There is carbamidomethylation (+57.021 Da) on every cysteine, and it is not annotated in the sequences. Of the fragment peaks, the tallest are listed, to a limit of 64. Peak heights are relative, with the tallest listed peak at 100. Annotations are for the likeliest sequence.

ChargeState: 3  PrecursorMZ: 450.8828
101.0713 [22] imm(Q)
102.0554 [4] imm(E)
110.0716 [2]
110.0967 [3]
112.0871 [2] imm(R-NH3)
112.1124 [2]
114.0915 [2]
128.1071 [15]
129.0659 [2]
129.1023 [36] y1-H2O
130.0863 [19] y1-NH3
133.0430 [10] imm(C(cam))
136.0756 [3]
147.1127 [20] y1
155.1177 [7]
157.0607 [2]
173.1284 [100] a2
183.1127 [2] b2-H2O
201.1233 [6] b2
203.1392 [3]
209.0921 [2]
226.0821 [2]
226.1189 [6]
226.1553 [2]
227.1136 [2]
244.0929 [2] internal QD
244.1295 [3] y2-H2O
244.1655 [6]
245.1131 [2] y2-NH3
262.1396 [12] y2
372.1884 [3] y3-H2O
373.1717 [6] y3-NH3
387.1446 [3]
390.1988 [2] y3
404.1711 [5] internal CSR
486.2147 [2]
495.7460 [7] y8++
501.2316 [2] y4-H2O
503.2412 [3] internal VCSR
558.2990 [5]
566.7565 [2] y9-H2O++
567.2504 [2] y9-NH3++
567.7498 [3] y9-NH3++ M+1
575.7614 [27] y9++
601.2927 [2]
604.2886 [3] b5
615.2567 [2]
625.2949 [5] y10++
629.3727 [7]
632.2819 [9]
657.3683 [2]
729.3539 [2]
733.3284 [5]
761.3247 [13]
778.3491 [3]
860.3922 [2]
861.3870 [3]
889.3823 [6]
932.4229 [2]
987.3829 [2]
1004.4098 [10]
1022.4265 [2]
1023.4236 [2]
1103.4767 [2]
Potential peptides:
* TVCSRVEEQDK (prob. 99%)
Monoisotopic mass: 1349.6245 Da; Mass error: +1.5 ppm; Matched intensity: 68%; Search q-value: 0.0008; Source protein: Collagen alpha-1(XIV) chain (COL14A1, A0A9L0RD15); Order taken from the database: S4-R5, V6-E8

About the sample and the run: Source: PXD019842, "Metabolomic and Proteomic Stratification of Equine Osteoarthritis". Organism: Equus caballus. Recorded for this sample: material: synovial fluid; extract: ProteoMiner depleted. Proteolytic enzyme: trypsin. Spectra from Q Exactive.